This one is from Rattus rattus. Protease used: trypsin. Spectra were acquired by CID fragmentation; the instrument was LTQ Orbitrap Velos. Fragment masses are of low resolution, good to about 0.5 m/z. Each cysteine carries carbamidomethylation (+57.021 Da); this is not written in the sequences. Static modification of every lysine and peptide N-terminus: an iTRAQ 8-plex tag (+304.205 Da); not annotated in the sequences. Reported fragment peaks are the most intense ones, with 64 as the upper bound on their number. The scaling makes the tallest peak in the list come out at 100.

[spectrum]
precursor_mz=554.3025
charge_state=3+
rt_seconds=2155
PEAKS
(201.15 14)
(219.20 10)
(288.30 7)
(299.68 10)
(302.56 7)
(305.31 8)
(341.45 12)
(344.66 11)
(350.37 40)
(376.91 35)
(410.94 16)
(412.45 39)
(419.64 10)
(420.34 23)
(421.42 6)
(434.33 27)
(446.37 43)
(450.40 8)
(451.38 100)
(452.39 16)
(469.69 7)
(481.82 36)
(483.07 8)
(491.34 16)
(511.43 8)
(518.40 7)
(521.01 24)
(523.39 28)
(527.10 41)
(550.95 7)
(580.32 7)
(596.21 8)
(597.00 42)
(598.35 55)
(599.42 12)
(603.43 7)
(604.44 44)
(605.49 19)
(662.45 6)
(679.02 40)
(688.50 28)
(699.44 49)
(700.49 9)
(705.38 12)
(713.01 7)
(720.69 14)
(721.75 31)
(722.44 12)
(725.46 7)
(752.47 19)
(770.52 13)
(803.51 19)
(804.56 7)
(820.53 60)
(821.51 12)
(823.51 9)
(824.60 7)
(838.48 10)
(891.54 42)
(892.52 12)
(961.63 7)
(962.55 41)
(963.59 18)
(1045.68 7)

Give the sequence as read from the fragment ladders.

Since the precursor at m/z 554.3025 has charge 3+, its neutral mass is 1659.886 Da.

Stepping through the y ions from the C-terminus, beginning from water plus a proton (19.018):
y1 451.38: +432.36 = K(+304.21)
y2 598.35: +146.97 = tentatively F, or M(+15.99)
y3 699.44: +101.09 = T
y4 770.52: +71.08 = A
Delta mass, final y ion to intact peptide (MH+): 890.37 = a gap that this step does not resolve

From the N-terminus, the b series, with one proton (1.007) as its origin:
b1 434.33: +433.32 = E with the terminal +304.21
b2 491.34: +57.01 = G
b3 604.44: +113.10 = L/I
b4 705.38: +100.94 = T
b5 820.53: +115.15 = D
b6 891.54: +71.01 = A
b7 962.55: +71.01 = A
How far from the last b ion to MH+ minus water? 680.33 = a gap that this step does not resolve

What the steps support is EGLTDAAT[146.97 Da]K; they leave the rest open. L is written for L/I.

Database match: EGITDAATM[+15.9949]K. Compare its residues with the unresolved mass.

The gap of 146.97 is M[+15.9949], calculated 147.035.
Calculated mass 1659.896 Da; observed 1659.886 Da.

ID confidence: almost certain
Ion assignments: 350.37 = y3++, 410.94 = b5++, 434.33 = b1, 446.37 = b6++, 451.38 = y1, 452.39 = y1 isotope, 481.82 = b7++, 491.34 = b2, 523.39 = b8-H2O++, 580.32 = y2-H2O, 597.00 = b9-H2O++, 598.35 = y2, 599.42 = y2 isotope, 604.44 = b3, 605.49 = b3 isotope, 699.44 = y3, 700.49 = y3 isotope, 705.38 = b4, 752.47 = y4-H2O, 770.52 = y4, 820.53 = b5, 821.51 = b5 isotope, 823.51 = y5-H2O, 891.54 = b6, 892.52 = b6 isotope, 962.55 = b7, 963.59 = b7 isotope, 1045.68 = b8-H2O